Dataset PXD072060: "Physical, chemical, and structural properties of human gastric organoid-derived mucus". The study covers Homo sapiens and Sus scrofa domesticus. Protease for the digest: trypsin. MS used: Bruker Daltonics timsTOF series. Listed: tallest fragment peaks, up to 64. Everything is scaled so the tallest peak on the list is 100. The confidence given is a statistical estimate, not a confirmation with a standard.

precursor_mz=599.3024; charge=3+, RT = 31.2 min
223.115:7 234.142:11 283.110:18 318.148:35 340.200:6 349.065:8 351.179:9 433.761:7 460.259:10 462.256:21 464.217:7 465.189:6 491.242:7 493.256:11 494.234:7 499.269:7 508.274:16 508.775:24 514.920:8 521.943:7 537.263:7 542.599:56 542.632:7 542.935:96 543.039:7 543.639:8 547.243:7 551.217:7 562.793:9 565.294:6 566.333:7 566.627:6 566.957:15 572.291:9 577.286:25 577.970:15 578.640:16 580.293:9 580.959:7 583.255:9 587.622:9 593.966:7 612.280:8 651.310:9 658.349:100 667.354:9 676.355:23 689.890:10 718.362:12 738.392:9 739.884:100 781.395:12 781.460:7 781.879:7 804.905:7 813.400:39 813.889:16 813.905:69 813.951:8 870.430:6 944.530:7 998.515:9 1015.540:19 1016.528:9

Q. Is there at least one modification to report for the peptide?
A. Yes, it carries oxidation on M3.

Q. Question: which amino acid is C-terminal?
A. Lysine, i.e. K.

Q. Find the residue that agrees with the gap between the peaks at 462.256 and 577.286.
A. That is a gap of 115.030, so it matches aspartate (D) (residue mass 115.027).

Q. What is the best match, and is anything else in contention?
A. GLM[Oxidation]YSVNPNKVDDLSK (99%)

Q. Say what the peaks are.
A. 223.115 y4-NH3^2; 234.142 y2; 318.148 b3; 340.200 int. PNK; 462.256 y4; 464.217 int. YSVN; 499.269 y9-H2O^2; 508.274 y9^2; 542.599 y14^3; 542.935 y14^3 M+1; 565.294 y10^2; 577.286 y5; 577.970 precursor-CH4SO^3; 580.293 y15^3; 658.349 y12^2; 676.355 y6; 739.884 y13^2; 781.395 y14-CH4SO^2; 781.879 b14^2; 813.400 y14^2; 813.905 y14^2 M+1; 998.515 y9-NH3; 1015.540 y9